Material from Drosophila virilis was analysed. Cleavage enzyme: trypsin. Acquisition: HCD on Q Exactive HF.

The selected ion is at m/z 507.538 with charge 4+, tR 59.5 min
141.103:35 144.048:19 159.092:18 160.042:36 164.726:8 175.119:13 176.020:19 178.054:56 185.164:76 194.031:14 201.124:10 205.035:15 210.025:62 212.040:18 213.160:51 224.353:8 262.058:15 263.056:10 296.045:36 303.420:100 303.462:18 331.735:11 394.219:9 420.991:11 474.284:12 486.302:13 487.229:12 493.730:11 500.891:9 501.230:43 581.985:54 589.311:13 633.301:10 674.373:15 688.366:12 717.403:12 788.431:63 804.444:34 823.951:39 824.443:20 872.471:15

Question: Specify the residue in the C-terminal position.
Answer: R = arginine.

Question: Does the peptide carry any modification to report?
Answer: Nope.

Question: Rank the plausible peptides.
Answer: VLAPADLNSTKLSKDLWR
Est. probability: 99%

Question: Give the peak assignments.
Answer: 185.164 -> a2, 788.431 -> y13++, 581.985 -> y15+++, 213.160 -> b2, 823.951 -> y14++, 804.444 -> y6, 159.092 -> Imm-W, 674.373 -> y11++, 872.471 -> y15++, 589.311 -> y4, 175.119 -> y1, 717.403 -> y5, 474.284 -> y3

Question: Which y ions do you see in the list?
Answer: y1, y3, y4, y5, y6, y11, y13, y14 and y15.

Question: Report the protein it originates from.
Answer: CAF17 C-terminal domain-containing protein (Dvir\GJ23197, B4M005), residues 173 to 190.

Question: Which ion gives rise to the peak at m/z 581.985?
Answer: The signal at m/z 581.985 is annotated y15+++: the last 15 residues (PADLNSTKLSKDLWR), charge 3+.